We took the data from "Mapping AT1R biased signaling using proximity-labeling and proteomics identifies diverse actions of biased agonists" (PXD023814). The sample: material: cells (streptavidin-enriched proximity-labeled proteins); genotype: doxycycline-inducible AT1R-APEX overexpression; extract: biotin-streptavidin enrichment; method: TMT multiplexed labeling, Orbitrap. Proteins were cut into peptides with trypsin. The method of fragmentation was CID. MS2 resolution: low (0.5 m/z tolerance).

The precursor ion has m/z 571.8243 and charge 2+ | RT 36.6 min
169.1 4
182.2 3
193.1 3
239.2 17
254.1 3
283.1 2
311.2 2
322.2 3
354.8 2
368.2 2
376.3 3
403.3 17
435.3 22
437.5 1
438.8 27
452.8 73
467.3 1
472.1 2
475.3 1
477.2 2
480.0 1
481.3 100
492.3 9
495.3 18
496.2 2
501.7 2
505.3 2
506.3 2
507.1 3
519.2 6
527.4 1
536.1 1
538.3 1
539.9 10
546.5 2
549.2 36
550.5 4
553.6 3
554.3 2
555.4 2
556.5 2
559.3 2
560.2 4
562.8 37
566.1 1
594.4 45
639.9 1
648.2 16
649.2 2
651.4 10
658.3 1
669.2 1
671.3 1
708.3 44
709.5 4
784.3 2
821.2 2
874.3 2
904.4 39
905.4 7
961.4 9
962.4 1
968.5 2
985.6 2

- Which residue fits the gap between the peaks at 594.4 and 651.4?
  The observed gap, 57.0, agrees with the residue mass of glycine (G), 57.0.

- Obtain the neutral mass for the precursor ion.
  Take the m/z, subtract 1.00728, multiply what remains by 2, and you get 1141.634 Da.

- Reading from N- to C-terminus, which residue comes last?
  The residue is tyrosine (Y).

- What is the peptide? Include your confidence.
  #1 (tmt)-PPAVGGPVGY (99%)

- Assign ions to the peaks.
  - y1, 182.2
- y2, 239.2
- y4, 435.3
- y5, 492.3
- b3, 495.3
- b3 isotope, 496.2
- y6, 549.2
- prec-H2O^2+, 562.8
- b4, 594.4
- y7, 648.2
- y7 isotope, 649.2
- b5, 651.4
- b6, 708.3
- b6 isotope, 709.5
- b8, 904.4
- b8 isotope, 905.4
- b9, 961.4
- b9 isotope, 962.4

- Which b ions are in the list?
  b3, b4, b5, b6, b8 and b9.